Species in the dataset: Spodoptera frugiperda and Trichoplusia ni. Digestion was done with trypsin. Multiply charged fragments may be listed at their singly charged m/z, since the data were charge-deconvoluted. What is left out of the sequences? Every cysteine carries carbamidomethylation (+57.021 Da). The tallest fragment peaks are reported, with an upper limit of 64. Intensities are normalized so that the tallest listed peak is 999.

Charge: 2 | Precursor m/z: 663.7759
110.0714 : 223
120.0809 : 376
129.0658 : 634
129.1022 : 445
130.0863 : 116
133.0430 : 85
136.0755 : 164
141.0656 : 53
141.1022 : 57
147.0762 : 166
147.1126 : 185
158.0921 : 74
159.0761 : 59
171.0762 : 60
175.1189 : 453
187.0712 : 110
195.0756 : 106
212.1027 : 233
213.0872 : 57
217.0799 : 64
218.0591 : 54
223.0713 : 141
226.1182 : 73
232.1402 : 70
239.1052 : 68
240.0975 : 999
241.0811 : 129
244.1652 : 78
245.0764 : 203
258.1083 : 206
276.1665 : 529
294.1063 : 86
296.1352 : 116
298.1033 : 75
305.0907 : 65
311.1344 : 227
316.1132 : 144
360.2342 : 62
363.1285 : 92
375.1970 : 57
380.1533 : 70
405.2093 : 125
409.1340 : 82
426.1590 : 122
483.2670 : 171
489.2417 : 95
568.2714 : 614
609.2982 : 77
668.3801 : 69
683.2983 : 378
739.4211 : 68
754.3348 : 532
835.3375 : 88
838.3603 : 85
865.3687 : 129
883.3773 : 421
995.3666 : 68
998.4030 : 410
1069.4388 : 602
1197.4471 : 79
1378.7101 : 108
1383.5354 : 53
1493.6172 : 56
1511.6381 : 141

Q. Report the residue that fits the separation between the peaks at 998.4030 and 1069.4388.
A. The residue mass of alanine (A) is 71.0371, which matches the gap of 71.0358.

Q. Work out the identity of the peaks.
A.
y1 175.1189
y2 276.1665
y3 405.2093
y4 568.2714
y5 683.2983
y6 754.3348
y7 883.3773
y8 998.4030
y9 1069.4388
b2 258.1083
y1-NH3 158.0921
y7-H2O 865.3687
b2-H2O 240.0975
b2-NH3 241.0811
b3-H2O 311.1344
b4-H2O 426.1590
int. AD-CO 159.0761
int. AD 187.0712
int. DE-CO 217.0799
int. DE 245.0764
int. ADE-H2O 298.1033
int. ADE 316.1132
imm(Y) 136.0755

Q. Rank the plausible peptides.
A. EQADEADYETR
Match probability: 99%

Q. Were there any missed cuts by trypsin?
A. There are none.

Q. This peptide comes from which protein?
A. LOW QUALITY PROTEIN: intermembrane lipid transfer protein Vps13D (LOC118266791, A0A9R0F3J5, Spodoptera frugiperda), residues 3801 to 3811 (not unique: other genes encoding it, 1).

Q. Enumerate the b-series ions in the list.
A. b2.